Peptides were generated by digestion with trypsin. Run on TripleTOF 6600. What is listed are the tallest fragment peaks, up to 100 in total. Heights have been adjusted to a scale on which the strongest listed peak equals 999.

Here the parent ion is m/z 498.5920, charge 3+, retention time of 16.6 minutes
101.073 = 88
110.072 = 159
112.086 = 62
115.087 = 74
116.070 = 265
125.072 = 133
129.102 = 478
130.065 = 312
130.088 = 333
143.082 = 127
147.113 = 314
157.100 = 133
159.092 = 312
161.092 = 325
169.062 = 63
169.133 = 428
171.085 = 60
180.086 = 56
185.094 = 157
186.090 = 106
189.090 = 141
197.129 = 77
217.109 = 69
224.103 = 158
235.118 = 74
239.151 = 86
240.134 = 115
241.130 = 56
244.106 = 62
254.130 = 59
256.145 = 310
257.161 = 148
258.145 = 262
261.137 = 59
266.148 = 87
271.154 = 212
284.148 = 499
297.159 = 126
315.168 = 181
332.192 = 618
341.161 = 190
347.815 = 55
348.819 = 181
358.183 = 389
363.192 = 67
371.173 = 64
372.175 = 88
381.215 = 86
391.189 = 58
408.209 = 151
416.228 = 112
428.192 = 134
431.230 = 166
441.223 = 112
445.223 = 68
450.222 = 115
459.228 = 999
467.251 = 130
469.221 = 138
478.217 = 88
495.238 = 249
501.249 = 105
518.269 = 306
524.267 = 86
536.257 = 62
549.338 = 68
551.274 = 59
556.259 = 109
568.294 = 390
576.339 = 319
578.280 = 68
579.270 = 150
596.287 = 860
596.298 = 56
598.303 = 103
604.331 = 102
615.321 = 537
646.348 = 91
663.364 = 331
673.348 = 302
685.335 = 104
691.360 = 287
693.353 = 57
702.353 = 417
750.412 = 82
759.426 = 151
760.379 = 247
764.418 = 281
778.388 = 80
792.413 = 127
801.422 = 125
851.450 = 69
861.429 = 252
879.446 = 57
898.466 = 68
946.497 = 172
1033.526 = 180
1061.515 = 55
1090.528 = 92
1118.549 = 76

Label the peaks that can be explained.
b5: 459.228
b6: 596.287
y3: 332.192
y5: 615.321
y1-H2O: 129.102
y6: 702.353
a6: 568.294
internal-SGGR: 358.183
y1-NH3: 130.088
a2: 161.092
y1: 147.113
imm W: 159.092
y4: 518.269
a8: 764.418
y2-NH3: 258.145
b9-H2O: 861.429
internal-PWG: 341.161
y3-NH3: 315.168
imm H: 110.072
internal-GGRH: 408.209
b6-NH3: 579.270
y2-H2O: 257.161
b2: 189.090
internal-PWGQ: 469.221
internal-SPWG: 428.192
b8: 792.413
y7: 801.422
b5-H2O: 441.223
y4-NH3: 501.249
y6-NH3: 685.335
y5-NH3: 598.303
internal-PVSP: 381.215
a9: 851.450
b6-H2O: 578.280
y8: 898.466
internal-SPW: 371.173
imm R-NH3: 112.086
b7: 693.353
b9: 879.446

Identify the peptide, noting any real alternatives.
- TSGGRHPVSPWGQK | almost certain

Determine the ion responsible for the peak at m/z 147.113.
That peak, m/z 147.113, is y1: the last residue (K), charge 1+.

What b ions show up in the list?
b2, b5, b6, b7, b8 and b9.

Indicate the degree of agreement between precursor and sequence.
The deviation from the calculated m/z of 498.5918 is +0.4 ppm.

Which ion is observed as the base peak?
Peak m/z 459.228 -> b5: the first 5 residues (TSGGR), charge 1+.